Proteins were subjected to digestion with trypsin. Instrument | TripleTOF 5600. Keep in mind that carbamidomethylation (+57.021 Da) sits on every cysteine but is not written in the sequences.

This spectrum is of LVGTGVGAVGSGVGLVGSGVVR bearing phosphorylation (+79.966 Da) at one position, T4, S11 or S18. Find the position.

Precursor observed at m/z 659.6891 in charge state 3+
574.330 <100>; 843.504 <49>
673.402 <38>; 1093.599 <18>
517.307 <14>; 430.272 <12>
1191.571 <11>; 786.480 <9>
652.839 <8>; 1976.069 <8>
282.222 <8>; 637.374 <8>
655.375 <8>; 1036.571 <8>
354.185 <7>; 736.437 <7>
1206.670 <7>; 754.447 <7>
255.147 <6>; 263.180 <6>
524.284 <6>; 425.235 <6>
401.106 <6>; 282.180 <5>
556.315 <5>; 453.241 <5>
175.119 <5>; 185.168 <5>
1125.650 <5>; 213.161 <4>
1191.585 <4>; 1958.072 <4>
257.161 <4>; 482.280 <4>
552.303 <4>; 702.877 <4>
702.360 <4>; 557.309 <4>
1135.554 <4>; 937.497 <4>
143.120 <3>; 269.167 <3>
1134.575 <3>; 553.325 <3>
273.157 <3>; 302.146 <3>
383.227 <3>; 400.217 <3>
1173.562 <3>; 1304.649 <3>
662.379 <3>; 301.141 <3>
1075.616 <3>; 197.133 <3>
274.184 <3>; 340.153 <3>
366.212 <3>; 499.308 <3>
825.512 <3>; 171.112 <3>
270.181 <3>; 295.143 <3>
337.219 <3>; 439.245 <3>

The residue carrying it is S11: LVGTGVGAVGS[Phospho]GVGLVGSGVVR. ion(s): b8 at 655.375 and b9 at 754.447 | fits: S11 | does not fit: T4. S11, not S18, is consistent with y6 at 574.330, y7 at 673.402 and y9 at 843.504.

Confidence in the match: confident, 99%
Fragment assignments:
574.330  y6
843.504  y9
673.402  y7
1093.599  b14-H3PO4
517.307  y5
430.272  y4
1191.571  b14
786.480  y8
652.839  y14-H2O²⁺
637.374  b8-H2O
655.375  b8
1036.571  b13-H3PO4
736.437  b9-H2O
1206.670  b15-H3PO4
754.447  b9
556.315  y6-H2O
175.119  y1
185.168  a2
213.161  b2
257.161  y2-NH3
557.309  y6-NH3
937.497  b12-H3PO4
1173.562  b14-H2O
1304.649  b15
274.184  y2
171.112  int AV
270.181  b3